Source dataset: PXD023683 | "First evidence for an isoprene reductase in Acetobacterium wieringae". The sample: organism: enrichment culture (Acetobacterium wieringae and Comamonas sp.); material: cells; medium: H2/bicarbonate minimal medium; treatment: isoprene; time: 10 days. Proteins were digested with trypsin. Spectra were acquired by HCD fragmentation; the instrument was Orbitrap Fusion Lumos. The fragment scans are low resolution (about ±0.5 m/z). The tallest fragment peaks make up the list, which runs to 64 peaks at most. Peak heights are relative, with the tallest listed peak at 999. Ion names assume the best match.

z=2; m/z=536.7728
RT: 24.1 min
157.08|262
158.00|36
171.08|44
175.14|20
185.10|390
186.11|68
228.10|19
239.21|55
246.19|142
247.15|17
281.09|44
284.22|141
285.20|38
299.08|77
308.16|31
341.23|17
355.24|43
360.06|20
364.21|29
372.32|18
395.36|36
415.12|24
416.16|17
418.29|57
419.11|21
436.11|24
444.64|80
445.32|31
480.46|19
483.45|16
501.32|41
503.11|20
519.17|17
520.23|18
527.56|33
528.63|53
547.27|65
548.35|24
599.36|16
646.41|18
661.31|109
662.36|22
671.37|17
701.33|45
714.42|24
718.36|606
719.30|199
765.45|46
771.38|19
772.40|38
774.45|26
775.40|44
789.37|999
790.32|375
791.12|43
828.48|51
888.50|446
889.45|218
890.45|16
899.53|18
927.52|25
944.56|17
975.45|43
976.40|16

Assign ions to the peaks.
175.14 -> y1; 246.19 -> y2; 418.29 -> y4; 547.27 -> y5; 661.31 -> y6; 718.36 -> y7; 789.37 -> y8; 888.50 -> y9; 444.64 -> y9++; 501.32 -> y10++; 185.10 -> b2; 284.22 -> b3; 355.24 -> b4; 701.33 -> y7-NH3; 772.40 -> y8-NH3; 157.08 -> y1-H2O or a2; 419.11 -> y4 13C; 548.35 -> y5 13C; 662.36 -> y6 13C; 719.30 -> y7 13C; 790.32 -> y8 13C; 889.45 -> y9 13C

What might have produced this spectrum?
ALVAGNEGDAR (secure)